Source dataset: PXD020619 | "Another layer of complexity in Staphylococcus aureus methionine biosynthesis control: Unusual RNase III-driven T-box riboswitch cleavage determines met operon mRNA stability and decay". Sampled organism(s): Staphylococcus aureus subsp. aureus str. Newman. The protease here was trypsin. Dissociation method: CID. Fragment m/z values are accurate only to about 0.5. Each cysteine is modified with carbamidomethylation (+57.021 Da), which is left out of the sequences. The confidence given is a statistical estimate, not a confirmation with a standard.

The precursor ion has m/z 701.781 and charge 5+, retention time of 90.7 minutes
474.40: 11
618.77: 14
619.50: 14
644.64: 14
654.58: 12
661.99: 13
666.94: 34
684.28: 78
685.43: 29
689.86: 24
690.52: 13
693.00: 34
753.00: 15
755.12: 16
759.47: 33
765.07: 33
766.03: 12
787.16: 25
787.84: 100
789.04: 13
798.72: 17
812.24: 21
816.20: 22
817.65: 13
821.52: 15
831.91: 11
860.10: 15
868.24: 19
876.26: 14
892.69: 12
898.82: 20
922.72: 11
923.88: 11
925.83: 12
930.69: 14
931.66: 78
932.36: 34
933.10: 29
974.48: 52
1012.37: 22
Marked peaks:
* 817.65 = y15++
* 868.24 = y16++
* 932.36 = y17++
* 619.50 = b5
* 765.07 = b14++
* 821.52 = b15++
* 931.66 = b26+++
* 974.48 = b27+++
* 753.00 = y14++ or b21+++
Top hit: KHQKPTQLNPEGGILETEAAIHVSNVQLLDPK - good
Elemental formula: C154H254N44O49
Monoisotopic mass: 3503.8736 Da
Explained intensity: 28%
Backbone bonds with an ion: 7 of 31
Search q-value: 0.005
Protein: Large ribosomal subunit protein uL24 (rplX, A6QJ81)
Position in protein: 43-74
Neutral mass: 3503.869 Da